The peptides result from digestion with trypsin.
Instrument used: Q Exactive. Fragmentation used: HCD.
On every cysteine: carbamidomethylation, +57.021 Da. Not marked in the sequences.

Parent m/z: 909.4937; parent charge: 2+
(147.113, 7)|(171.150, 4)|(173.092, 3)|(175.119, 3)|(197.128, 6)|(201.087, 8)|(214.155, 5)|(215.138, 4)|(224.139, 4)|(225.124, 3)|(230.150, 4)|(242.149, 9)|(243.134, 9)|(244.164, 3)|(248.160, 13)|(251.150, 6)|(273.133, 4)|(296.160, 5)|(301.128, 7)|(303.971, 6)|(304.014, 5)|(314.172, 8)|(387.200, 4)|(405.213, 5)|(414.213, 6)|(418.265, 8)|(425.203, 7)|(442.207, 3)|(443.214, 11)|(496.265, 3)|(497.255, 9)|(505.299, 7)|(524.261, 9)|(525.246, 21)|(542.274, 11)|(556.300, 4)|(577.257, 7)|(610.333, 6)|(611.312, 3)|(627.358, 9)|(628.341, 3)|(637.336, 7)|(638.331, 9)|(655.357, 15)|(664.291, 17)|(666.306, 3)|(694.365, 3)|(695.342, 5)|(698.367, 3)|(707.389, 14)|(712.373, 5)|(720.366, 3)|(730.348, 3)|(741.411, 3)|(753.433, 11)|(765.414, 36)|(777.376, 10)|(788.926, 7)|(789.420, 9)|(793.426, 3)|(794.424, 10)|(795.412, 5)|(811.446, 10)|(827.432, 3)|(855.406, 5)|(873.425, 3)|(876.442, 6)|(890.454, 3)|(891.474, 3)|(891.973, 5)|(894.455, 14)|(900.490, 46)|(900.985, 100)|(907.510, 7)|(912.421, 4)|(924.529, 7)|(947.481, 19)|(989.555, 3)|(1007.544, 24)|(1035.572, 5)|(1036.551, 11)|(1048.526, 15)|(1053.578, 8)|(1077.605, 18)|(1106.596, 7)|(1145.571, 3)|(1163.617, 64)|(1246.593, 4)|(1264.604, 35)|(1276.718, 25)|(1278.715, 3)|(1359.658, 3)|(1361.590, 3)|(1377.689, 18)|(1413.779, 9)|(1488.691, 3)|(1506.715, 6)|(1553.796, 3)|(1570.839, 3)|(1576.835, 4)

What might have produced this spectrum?
QLYHLGVIEPYSGLTK
Estimated confidence: near certain, 99%

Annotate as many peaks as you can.
147.113 is y1, 197.128 is int. LT-H2O, 214.155 is a2, 215.138 is int. LT, 224.139 is b2-H2O, 225.124 is b2-NH3, 230.150 is y2-H2O, 242.149 is b2, 243.134 is int. IE, 248.160 is y2, 251.150 is int. HL, 273.133 is int. YH-CO, 301.128 is int. YH, 387.200 is b3-H2O, 405.213 is b3, 414.213 is int. LYH, 418.265 is y4, 505.299 is y5, 524.261 is b4-H2O, 525.246 is b4-NH3, 542.274 is b4, 627.358 is a5, 638.331 is b5-NH3, 655.357 is b5, 694.365 is b6-H2O, 707.389 is y13^2, 712.373 is b6, 720.366 is b13-H2O^2, 765.414 is y7, 788.926 is y14^2, 789.420 is y14^2 isotope, 793.426 is b7-H2O, 794.424 is b7-NH3, 811.446 is b7, 827.432 is b15-H2O^2, 876.442 is y8-H2O, 894.455 is y8, 900.490 is precursor-H2O^2, 900.985 is precursor-NH3^2, 907.510 is b8-NH3, 924.529 is b8, 1007.544 is y9, 1035.572 is b9-H2O, 1036.551 is b9-NH3, 1053.578 is b9, 1106.596 is y10, 1163.617 is y11, 1276.718 is y12, 1413.779 is y13, 1553.796 is b14-NH3, 1570.839 is b14, 1576.835 is y14
Probably co-isolated: EALELTDTGLLSGSEER (2+), giving 175.119 is y1, 201.087 is b2, 314.172 is b3, 443.214 is b4, 556.300 is b5, 577.257 is y5, 664.291 is y6, 777.376 is y7, 873.425 is b8, 890.454 is y8, 947.481 is y9, 1048.526 is y10, 1264.604 is y12, 1377.689 is y13